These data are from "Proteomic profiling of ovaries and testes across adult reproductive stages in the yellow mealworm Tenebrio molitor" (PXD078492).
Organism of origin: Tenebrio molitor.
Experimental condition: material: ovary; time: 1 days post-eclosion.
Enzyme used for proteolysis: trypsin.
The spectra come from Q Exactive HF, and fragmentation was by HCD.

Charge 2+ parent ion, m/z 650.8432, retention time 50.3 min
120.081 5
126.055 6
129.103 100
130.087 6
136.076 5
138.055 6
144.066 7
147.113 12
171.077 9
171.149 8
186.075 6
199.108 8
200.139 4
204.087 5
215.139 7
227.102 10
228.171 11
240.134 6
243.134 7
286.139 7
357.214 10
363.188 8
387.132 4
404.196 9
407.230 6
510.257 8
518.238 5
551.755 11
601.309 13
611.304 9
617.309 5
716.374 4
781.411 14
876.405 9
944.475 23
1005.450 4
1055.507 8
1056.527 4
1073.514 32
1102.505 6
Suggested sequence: VKEYGLTFSEK, probability 0.99
PTMs: none | Explained intensity: 62% | Cleavages seen: 8 of 10 | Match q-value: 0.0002 | Measured neutral mass: 1299.672 Da
Annotation:
147.113 → y1+
363.188 → y3+
510.257 → y4+
611.304 → y5+
781.411 → y7+
944.475 → y8+
1073.514 → y9+
601.309 → y10++
228.171 → b2+
357.214 → b3+
129.103 → y1-H2O+
130.087 → y1-NH3+
1055.507 → y9-H2O+
120.081 → imm(F)
136.076 → imm(Y)